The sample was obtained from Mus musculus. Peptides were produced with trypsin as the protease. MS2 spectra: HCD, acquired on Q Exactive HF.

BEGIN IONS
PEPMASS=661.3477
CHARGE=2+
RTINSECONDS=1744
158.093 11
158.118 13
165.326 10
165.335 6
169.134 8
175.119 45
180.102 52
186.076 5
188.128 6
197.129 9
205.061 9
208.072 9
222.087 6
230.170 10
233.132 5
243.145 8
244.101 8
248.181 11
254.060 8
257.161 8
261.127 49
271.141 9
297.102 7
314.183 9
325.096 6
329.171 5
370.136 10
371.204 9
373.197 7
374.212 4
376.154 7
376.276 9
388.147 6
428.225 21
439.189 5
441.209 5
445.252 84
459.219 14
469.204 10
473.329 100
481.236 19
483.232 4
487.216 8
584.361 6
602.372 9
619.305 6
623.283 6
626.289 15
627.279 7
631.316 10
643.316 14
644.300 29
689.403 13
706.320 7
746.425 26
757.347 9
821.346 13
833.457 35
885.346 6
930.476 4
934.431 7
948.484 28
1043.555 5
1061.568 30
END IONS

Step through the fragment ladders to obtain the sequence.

For precursor m/z 661.3477 and charge 2+: neutral mass 1320.681 Da.

y series (read from the C-terminus; start 19.018, water plus a proton):
y1 376.276: +357.258 = K(+229.16)
y2 473.329: +97.053 = P
y3 602.372: +129.043 = E
y4 689.403: +87.031 = S
y5 746.425: +57.022 = G
y6 833.457: +87.032 = S
y7 948.484: +115.027 = D
y8 1061.568: +113.084 = L/I
Remainder from the last y ion to MH+: 260.12 = a mass that would fit L/I + M(+15.99), or P + Y

b series | from N-terminus | start H+ (1.007):
b2 261.127: +260.120 = a mass that would fit L/I + M(+15.99), or P + Y
b3 374.212: +113.085 = L/I

From these steps alone: (260.120 Da)LDSGSEPK(tmt). Read L as L or I.

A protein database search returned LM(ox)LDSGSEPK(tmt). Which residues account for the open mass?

260.120 Da is LM(ox), whose residues add up to 260.119.
Peptide mass: 1320.680 Da (calculated).

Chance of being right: 99%
Annotated peaks: 376.276 [y1], 473.329 [y2], 602.372 [y3], 689.403 [y4], 746.425 [y5], 833.457 [y6], 948.484 [y7], 1061.568 [y8], 261.127 [b2], 374.212 [b3], 584.361 [y3-H2O], 930.476 [y7-H2O], 1043.555 [y8-H2O], 197.129 [b2-CH4SO], 233.132 [a2], 376.154 [internal M(ox)LD], 230.170 [intact tag]